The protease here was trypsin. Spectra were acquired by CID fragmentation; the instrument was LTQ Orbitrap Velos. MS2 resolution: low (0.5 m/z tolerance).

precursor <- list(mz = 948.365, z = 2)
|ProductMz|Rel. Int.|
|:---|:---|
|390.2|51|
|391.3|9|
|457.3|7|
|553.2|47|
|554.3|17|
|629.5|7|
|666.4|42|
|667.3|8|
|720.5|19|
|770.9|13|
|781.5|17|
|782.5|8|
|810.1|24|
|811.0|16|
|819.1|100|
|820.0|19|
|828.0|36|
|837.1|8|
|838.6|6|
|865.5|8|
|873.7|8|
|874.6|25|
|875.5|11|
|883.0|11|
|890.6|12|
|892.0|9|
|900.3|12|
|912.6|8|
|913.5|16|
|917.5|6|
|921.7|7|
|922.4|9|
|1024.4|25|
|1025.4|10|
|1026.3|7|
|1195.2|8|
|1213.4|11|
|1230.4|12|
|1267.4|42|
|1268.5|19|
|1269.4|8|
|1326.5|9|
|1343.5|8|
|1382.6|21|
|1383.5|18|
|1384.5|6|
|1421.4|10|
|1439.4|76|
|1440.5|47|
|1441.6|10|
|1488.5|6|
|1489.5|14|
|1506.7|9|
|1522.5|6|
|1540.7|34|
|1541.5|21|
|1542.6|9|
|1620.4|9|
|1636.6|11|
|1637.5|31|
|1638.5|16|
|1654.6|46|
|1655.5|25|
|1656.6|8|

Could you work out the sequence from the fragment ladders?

For the precursor at m/z 948.365 in charge state 2+, the neutral mass is 1894.715 Da.

The y ions, taken from the C-terminus, build up from water plus a proton (19.018):
y? 390.2: +371.2 = residues not identified by this step
y? 553.2: +163.0 = Y
y? 666.4: +113.2 = L/I
y? 781.5: +115.1 = D
y? 1024.4: +242.9 = a mass that would fit D + K/Q, or E + N, or G + W, or R + S
y? 1267.4: +243.0 = a mass that would fit D + K/Q, or E + N, or G + W, or R + S
y? 1382.6: +115.2 = D
y? 1439.4: +56.8 = G
y? 1540.7: +101.3 = T
y? 1654.6: +113.9 = N
Subtract the last y ion from the whole peptide (MH+): 241.1 = a mass that would fit K/Q + L/I

b ladder, starting at 1.007 for a proton, read from the N-terminus:
b? 457.3: +456.3 = residues not identified by this step
b? 629.5: +172.2 = a mass that would fit A + T, or D + G
b? 1230.4: +600.9 = residues not identified by this step
b? 1343.5: +113.1 = L/I
b? 1506.7: +163.2 = Y
Step from the final b ion to the whole peptide (MH+ - H2O): 371.0 = residues not identified by this step

What the steps support is <241.1>NTGD<243.0><242.9>DLY<371.2>; they leave the rest open. Read L as L or I.

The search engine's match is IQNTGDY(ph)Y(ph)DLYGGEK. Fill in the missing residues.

241.1: IQ, 241.143 by calculation
243.0: Y(ph), 243.030 by calculation
242.9: Y(ph), 243.030 by calculation
371.2: GGEK, 371.180 by calculation
The peptide's calculated mass is 1894.706 Da.

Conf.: confident
Peak identities:
- y11, 1439.4
- y4, 390.2
- y11+i, 1440.5
- y5, 553.2
- y13, 1654.6
- y9, 1267.4
- y6, 666.4
- y13²⁺, 828.0
- y12, 1540.7
- y13-NH3, 1637.5
- y8, 1024.4
- y13+i, 1655.5
- y10, 1382.6
- y12+i, 1541.5
- y9+i, 1268.5
- y11²⁺, 720.5
- y10+i, 1383.5
- y5+i, 554.3
- y7, 781.5
- y13-NH3+i, 1638.5
- b11-NH3, 1489.5
- y12²⁺, 770.9
- b9, 1230.4
- y14-H2O²⁺, 883.0
- b9-NH3, 1213.4
- y13-H2O, 1636.6
- y8+i, 1025.4
- y14²⁺, 892.0
- b11, 1506.7
- b10-NH3, 1326.5
- y6+i, 667.3
- b10, 1343.5
- y7+i, 782.5
- b4, 457.3
- b6, 629.5
- b11-H2O, 1488.5
- y12-H2O, 1522.5